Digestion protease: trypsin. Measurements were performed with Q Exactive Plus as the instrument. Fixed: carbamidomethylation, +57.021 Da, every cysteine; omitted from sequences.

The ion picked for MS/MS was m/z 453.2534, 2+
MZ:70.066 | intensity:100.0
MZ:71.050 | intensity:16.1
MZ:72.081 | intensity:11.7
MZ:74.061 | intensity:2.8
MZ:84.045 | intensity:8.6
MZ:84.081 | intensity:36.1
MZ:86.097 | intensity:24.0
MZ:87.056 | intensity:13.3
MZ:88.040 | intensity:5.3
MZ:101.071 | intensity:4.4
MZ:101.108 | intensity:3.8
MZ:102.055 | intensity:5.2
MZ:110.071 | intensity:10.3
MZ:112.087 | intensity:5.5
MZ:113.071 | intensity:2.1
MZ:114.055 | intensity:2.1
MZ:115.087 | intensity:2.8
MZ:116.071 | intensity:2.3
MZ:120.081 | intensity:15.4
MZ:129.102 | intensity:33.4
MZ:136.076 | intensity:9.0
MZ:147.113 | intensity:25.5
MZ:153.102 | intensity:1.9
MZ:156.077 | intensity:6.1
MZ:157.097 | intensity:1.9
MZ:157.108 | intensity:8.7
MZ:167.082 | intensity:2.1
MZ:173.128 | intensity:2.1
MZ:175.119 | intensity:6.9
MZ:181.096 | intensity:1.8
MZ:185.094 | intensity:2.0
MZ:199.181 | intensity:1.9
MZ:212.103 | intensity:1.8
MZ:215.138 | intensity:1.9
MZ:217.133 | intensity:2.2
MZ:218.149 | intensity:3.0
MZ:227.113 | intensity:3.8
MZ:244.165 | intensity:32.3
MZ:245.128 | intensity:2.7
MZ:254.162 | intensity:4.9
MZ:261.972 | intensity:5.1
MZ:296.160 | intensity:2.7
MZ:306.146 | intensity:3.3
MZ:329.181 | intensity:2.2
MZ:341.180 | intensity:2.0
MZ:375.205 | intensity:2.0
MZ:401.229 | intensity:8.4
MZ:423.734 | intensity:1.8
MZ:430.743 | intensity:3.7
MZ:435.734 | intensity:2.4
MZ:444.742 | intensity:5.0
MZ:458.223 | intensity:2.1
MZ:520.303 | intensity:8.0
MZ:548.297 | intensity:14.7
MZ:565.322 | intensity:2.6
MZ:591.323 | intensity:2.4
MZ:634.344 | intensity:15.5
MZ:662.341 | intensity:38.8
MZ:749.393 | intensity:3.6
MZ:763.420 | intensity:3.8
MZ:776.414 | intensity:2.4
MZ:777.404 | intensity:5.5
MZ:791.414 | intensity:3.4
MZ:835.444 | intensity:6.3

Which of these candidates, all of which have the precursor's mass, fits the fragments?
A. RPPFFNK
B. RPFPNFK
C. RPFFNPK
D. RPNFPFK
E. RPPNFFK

Pick C, RPFFNPK.

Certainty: almost certain, 99%
What each peak is: 70.066 immonium P | 84.081 immonium K-NH3 | 87.056 immonium N | 101.108 immonium K | 112.087 immonium R-NH3 | 120.081 immonium F | 129.102 y(1)-H2O | 147.113 y(1) | 212.103 internal NP | 217.133 internal PF-CO | 244.165 y(2) | 245.128 internal PF | 254.162 b(2) | 341.180 y(3)-NH3 | 375.205 y(6)++ | 401.229 b(3) | 444.742 parent-NH3++ | 520.303 a(4) | 548.297 b(4) | 634.344 a(5) | 662.341 b(5) | 749.393 y(6)